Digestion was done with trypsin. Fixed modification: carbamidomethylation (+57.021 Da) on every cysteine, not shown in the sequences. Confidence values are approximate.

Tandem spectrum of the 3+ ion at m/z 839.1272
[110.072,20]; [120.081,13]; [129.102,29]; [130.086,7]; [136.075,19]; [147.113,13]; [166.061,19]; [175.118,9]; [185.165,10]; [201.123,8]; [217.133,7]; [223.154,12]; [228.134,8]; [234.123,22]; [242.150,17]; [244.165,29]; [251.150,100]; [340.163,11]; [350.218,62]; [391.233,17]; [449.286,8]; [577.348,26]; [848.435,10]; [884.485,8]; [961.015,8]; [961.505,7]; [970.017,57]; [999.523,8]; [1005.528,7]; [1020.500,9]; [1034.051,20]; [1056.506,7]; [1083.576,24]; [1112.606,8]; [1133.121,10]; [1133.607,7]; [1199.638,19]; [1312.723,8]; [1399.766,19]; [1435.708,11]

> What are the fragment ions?
251.150,b(2)
350.218,b(3)
970.017,y(18)++
129.102,y(1)-H2O
244.165,y(2)
577.348,b(6)
1083.576,y(21)++
110.072,imm(H)
1034.051,y(20)++
1199.638,y(10)
1399.766,y(12)
391.233,y(3)
120.081,imm(F)
147.113,y(1)
223.154,a(2)
340.163,int(PGGQ)
1133.121,y(22)++
961.015,y(18)-H2O++
201.123,int(SL)
228.134,int(VGA)
1312.723,y(11)
1112.606,y(9)
999.523,y(8)
449.286,b(4)
961.505,y(18)-NH3++
130.086,y(1)-NH3
1005.528,y(19)++

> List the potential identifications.
LHVVGAPGGQSLSLSLDDLHKFPK
ID confidence: 0.99
Other possibilities: none

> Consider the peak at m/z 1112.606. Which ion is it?
Identity of m/z 1112.606: y(9) - the last 9 residues (LDDLHKFPK), charge 1+.

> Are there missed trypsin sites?
Number missed: 1, directly after K21.

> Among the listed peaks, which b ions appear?
b2, b3, b4 and b6.